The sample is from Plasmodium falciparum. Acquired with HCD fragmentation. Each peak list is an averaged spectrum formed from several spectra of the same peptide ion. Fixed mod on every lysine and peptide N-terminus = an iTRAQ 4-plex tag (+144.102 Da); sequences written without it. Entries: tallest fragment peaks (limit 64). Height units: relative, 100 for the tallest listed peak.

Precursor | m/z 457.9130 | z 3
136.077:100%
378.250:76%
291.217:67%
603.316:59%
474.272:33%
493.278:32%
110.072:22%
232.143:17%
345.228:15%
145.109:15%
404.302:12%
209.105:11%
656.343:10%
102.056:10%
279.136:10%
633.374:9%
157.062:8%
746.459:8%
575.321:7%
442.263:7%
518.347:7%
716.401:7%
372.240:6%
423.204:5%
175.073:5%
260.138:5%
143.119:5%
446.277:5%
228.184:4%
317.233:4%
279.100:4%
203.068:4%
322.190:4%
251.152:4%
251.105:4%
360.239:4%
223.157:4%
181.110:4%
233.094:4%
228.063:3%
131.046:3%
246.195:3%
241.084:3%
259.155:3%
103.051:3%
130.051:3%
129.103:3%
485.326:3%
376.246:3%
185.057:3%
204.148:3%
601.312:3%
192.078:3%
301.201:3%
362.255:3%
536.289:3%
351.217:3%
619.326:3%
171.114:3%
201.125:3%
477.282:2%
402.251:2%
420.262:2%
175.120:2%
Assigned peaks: y1 +K at 291.22, y2 +S at 378.25, y3 +D at 493.28, y4 +Y at 656.34, b1 +S at 232.14, b2 +I at 345.23, b3 +E at 474.27, b4 +E at 603.32, b5 +I at 716.40, y2-H2O at 360.24, a1 at 204.15, a2 at 317.23, a3 at 446.28, a4 at 575.32, internal DS-CO at 175.07, internal DS-H2O at 185.06, internal DS at 203.07, internal YD-CO at 251.11, internal YD at 279.10, imm. E at 102.06, imm. Y at 136.08, tag ion at 145.11
Proposed peptides:
1) SIEEIYDSK [confident]
Calculated monoisotopic mass: 1370.7173 Da | Intensity explained: 70% | Source protein: Bifunctional glucose-6-phosphate 1-dehydrogenase/6-phosphogluconolactonase (GluPho, Q8IKU0) | Position in protein: 315-323 | Species: Plasmodium falciparum